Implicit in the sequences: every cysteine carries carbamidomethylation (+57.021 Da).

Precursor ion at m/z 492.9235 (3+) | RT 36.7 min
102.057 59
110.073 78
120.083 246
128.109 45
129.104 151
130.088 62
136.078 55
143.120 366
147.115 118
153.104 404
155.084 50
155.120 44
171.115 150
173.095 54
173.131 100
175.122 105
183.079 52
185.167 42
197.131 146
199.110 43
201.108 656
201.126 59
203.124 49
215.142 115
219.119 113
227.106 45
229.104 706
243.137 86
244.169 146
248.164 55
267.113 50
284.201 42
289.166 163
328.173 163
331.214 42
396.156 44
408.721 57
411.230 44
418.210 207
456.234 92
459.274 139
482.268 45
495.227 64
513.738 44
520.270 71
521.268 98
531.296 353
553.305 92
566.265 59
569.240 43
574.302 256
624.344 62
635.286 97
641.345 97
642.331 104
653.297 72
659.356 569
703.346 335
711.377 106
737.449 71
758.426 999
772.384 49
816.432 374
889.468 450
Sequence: HEEVASLSAAAYTK
Confidence: strong, 90%
Modifications: none
Molecular formula: C64H101N17O23
Calculated mass: 1475.7256 Da
Error: +15.6 ppm
Share of listed intensity explained: 15%
Bond coverage: 12 of 13
Peak identities: 147.12 [y1] | 248.16 [y2] | 411.23 [y3] | 482.27 [y4] | 553.31 [y5] | 624.34 [y6] | 711.38 [y7] | 267.11 [b2] | 396.16 [b3] | 495.23 [b4] | 566.27 [b5] | 653.30 [b6] | 129.10 [y1-H2O] | 130.09 [y1-NH3] | 635.29 [b6-H2O] | 418.21 [b8-H2O++] | 102.06 [imm. E] | 110.07 [imm. H] | 136.08 [imm. Y]

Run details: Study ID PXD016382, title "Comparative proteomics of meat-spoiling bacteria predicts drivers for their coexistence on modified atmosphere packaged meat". Conditions of this sample: material: bacterial cells; medium: meat simulation medium; time: exponential growth phase. Proteins were cut into peptides with trypsin. Precursors were fragmented using HCD; instrument: Q Exactive HF-X.